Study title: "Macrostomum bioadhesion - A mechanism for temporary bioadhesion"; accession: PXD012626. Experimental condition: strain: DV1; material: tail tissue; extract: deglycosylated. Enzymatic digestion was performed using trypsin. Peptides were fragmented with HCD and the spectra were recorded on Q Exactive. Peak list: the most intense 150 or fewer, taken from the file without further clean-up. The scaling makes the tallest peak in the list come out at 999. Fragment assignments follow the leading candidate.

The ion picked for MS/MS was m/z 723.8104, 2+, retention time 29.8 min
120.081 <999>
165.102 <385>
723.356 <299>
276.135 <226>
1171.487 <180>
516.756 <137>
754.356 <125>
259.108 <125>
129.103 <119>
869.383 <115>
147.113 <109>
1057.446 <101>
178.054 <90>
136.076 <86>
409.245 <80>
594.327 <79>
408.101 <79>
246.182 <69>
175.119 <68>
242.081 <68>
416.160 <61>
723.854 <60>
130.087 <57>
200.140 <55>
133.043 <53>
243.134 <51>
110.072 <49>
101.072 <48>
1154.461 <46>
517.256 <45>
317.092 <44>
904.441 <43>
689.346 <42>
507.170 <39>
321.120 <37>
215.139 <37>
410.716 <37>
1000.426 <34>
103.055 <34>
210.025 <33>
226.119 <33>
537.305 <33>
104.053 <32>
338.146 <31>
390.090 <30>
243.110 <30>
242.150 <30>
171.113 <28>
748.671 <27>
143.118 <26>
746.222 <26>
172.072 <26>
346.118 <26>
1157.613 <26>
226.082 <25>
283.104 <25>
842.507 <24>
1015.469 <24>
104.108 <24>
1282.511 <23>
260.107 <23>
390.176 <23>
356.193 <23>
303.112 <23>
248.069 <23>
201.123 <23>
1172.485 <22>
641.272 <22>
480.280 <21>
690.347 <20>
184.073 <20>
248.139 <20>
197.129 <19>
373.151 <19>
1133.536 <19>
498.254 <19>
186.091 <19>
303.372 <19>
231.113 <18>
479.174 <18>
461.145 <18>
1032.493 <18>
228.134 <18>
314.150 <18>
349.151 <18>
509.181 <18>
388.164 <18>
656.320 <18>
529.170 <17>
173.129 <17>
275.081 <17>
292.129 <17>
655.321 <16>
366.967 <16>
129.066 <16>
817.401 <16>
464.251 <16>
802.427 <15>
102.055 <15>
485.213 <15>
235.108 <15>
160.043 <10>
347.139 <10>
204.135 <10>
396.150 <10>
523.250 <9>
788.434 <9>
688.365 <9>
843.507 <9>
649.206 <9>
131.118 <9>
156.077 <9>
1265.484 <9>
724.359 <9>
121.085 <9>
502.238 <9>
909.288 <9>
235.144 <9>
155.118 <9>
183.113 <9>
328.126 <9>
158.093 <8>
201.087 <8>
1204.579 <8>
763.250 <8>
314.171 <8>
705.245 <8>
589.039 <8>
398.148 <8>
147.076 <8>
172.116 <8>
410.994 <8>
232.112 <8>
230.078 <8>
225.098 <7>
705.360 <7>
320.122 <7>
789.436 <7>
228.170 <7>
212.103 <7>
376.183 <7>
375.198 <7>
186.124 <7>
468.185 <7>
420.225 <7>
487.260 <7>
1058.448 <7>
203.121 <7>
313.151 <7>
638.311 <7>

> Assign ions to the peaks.
147.113 y1
246.182 y2
409.245 y3
480.280 y4
537.305 y5
594.327 y6
754.356 y7
869.383 y8
1000.426 y9
1057.446 y10
1171.487 y11
276.135 b2
390.176 b3
129.103 y1-H2O
130.087 y1-NH3
228.170 y2-H2O
1154.461 y11-NH3
641.272 y12-H2O(2+)
259.108 b2-NH3
373.151 b3-NH3
1282.511 b12-H2O
248.139 a2
129.066 int. GA
172.072 int. NG
235.108 int. AY
243.110 int. QN
275.081 int. C(+57.02)GG
292.129 int. GAY
303.112 int. NGM
346.118 int. C(+57.02)GGA
349.151 int. GGAY
101.072 imm Q
104.053 imm M
120.081 imm F
133.043 imm C(cam)
136.076 imm Y
121.085 imm F isotope
1058.448 y10 isotope
1172.485 y11 isotope

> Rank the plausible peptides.
FQNGMDC(+57.02)GGAYVK (prob. 99%)